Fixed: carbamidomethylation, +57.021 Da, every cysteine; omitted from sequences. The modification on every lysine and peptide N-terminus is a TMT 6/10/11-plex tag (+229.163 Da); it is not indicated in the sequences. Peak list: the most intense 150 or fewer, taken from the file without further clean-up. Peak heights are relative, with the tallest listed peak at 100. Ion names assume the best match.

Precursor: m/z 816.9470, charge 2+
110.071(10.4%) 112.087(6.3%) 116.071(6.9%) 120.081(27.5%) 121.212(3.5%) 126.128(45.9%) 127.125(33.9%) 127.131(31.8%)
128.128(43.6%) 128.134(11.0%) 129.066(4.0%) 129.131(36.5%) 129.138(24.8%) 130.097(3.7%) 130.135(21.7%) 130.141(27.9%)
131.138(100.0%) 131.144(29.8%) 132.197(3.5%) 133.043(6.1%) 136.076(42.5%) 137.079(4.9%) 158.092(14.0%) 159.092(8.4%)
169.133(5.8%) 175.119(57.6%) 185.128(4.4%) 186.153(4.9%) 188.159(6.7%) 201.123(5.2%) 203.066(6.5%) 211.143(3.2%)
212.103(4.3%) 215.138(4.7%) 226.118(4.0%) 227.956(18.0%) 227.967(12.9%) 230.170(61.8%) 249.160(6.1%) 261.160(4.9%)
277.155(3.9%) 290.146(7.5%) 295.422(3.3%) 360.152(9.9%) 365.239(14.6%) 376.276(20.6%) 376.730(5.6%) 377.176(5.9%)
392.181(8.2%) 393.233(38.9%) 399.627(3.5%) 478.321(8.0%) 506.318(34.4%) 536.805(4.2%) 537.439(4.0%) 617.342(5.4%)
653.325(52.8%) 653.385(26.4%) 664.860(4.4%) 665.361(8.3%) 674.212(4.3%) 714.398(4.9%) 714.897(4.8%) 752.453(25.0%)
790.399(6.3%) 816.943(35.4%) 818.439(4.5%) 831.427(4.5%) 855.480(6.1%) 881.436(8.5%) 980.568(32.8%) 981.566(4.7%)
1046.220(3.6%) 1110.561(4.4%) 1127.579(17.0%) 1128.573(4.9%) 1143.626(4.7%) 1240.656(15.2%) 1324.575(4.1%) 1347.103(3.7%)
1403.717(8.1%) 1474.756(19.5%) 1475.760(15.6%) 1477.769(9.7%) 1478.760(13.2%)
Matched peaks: 175.12 -> y1; 290.15 -> y2; 377.18 -> y3; 653.33 -> y5; 881.44 -> y7; 1127.58 -> y9; 1240.66 -> y10; 393.23 -> b1; 506.32 -> b2; 653.39 -> b3; 752.45 -> b4; 980.57 -> b6; 1143.63 -> b7; 158.09 -> y1-NH3; 360.15 -> y3-NH3; 365.24 -> a1; 478.32 -> a2; 816.94 -> precursor++; 201.12 -> internal IS; 203.07 -> internal SD; 249.16 -> internal YI-CO; 261.16 -> internal IF; 277.16 -> internal YI; 392.18 -> internal IDY; 112.09 -> immonium R-NH3; 120.08 -> immonium F; 136.08 -> immonium Y; 230.17 -> intact tag; 126.13 -> reporter; 127.13 -> reporter; 127.13 -> reporter; 128.13 -> reporter; 128.13 -> reporter; 129.13 -> reporter; 129.14 -> reporter; 130.14 -> reporter; 130.14 -> reporter; 131.14 -> reporter; 131.14 -> reporter; 137.08 -> immonium Y isotope; 981.57 -> b6 isotope; 1128.57 -> y9 isotope
Plausible peptides:
  YIFVIDYISDR (near certain)
Mods: only the fixed ones | Molecular formula: C75[13C]4H118N15[15N]O21 | Calculated mass: 1631.8762 Da | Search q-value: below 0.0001 | Neutral mass: 1631.879 Da | Residues whose order the peaks leave open: I5-D6

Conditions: Sample origin: Drosophila melanogaster. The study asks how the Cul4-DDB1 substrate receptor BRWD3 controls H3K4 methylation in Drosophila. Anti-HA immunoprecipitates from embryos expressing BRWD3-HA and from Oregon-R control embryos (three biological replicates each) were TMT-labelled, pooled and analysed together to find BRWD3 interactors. Conditions of this sample: material: embryos; time: 18-24 h after egg laying; extract: anti-HA immunoprecipitation; mixed conditions: BRWD3-HA IP and Oregon-R control IP, 3 replicates each. The peptides come from proteins digested with trypsin. These are HCD spectra acquired on Orbitrap Fusion.